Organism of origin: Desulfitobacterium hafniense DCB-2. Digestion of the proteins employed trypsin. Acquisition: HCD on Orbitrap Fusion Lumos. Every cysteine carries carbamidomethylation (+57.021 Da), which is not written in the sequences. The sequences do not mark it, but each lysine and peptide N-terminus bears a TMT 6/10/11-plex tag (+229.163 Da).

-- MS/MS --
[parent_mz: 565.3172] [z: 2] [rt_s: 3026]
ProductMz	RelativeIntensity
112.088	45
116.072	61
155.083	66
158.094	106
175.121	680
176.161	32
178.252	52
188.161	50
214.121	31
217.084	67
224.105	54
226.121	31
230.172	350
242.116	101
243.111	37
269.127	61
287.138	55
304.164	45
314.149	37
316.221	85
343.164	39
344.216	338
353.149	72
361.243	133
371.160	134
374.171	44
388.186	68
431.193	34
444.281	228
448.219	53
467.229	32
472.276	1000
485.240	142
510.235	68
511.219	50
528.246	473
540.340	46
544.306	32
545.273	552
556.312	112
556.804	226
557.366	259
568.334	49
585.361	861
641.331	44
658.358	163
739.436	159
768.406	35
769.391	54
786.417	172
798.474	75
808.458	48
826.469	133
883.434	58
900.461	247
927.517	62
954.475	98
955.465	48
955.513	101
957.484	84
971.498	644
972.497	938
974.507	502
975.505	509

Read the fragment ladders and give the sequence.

A neutral mass of 1128.620 Da follows from the precursor at m/z 565.3172 with charge 2+.

y ladder from the C-terminus, baseline water + proton = 19.018:
y1 175.121: +156.103 = R
y2 304.164: +129.043 = E
y4 448.219: +144.055 = a gap (could be G + S, in either order)
y5 545.273: +97.054 = P
y6 658.358: +113.085 = L/I
y7 786.417: +128.059 = Q
Intact peptide (MH+) less the final y ion: 343.21 = N with the terminal +229.16

Series: b; read from: N-terminus; start: a proton (1.007):
b1 344.216: +343.209 = N with the terminal +229.16
b2 472.276: +128.060 = Q
b3 585.361: +113.085 = L/I
b5 739.436: +154.075 = a gap (could be G + P, in either order)
b6 826.469: +87.033 = S
b7 955.513: +129.044 = E
MH+ minus water minus the last b ion: 156.10 = R

The complement of y 448.219 lies 57.02 from b 739.436: G

Answer: the peptide is NQLPGSER, with calculated mass 1128.609 Da. Caveat: nothing in these steps tells L from I.

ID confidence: 0.99
Fragment annotation: [(112.09, "immonium R-17"), (155.08, "internal PG"), (158.09, "y1-17"), (175.12, "y1"), (217.08, "internal SE"), (224.11, "internal PGS-18"), (230.17, "whole tag"), (242.12, "internal PGS"), (287.14, "y2-17"), (304.16, "y2"), (316.22, "a1"), (344.22, "b1"), (371.16, "internal PGSE"), (374.17, "y3-17"), (431.19, "y4-17"), (444.28, "a2"), (448.22, "y4"), (472.28, "b2"), (528.25, "y5-17"), (545.27, "y5"), (556.31, "p-18^2"), (556.80, "p-17^2"), (557.37, "a3"), (568.33, "b3-17"), (585.36, "b3"), (641.33, "y6-17"), (658.36, "y6"), (739.44, "b5"), (768.41, "y7-18"), (769.39, "y7-17"), (786.42, "y7"), (798.47, "a6"), (808.46, "b6-18"), (826.47, "b6"), (927.52, "a7"), (955.51, "b7")]